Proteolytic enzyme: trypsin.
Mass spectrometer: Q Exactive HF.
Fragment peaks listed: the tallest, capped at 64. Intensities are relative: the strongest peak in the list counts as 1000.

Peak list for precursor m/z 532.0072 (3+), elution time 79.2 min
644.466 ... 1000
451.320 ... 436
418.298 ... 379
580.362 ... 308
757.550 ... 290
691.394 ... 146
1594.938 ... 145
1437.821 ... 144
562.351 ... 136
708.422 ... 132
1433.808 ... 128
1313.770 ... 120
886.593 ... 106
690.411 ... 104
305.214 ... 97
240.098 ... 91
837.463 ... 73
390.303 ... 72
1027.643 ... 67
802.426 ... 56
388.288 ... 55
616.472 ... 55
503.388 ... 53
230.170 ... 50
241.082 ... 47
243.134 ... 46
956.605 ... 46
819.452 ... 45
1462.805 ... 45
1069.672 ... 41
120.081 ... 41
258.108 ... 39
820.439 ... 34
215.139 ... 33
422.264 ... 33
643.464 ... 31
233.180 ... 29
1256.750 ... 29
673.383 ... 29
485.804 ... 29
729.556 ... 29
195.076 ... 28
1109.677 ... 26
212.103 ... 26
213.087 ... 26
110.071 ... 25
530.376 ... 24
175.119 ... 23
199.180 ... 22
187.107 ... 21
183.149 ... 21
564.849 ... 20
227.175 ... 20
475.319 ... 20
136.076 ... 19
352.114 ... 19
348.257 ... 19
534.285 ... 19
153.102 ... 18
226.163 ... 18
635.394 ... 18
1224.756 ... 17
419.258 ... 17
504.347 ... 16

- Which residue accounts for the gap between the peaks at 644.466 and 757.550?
  The interval measures 113.084 and matches leucine or isoleucine (L/I), residue mass 113.084.

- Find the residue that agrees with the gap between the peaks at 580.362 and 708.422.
  The spacing of 128.060 matches glutamine (Q), whose residue mass is 128.059.

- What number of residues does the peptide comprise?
  Its length is 8 residues.

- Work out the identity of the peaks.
  451.32: y1 +K(+304.21), 226.16: y1++, 580.36: y2 +E, 708.42: y3 +Q, 837.46: y4 +E, 418.30: b1 +(+304.21)-L, 644.47: b3 +IL, 757.55: b4 +L, 886.59: b5 +E, 562.35: y2-H2O, 690.41: y3-H2O, 691.39: y3-NH3, 819.45: y4-H2O, 820.44: y4-NH3, 390.30: a1, 503.39: a2, 616.47: a3, 729.56: a4, 199.18: IL-CO internal, 215.14: LE-CO internal, 227.18: IL internal, 240.10: EQ-H2O internal, 243.13: LE internal, 258.11: EQ internal, 305.21: whole tag

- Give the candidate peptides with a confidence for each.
  (+304.21)-LILLEQEK(+304.21)
Reliability: 0.99

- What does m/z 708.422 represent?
  For m/z 708.422, the assignment is y3: the last 3 residues (QEK), charge 1+.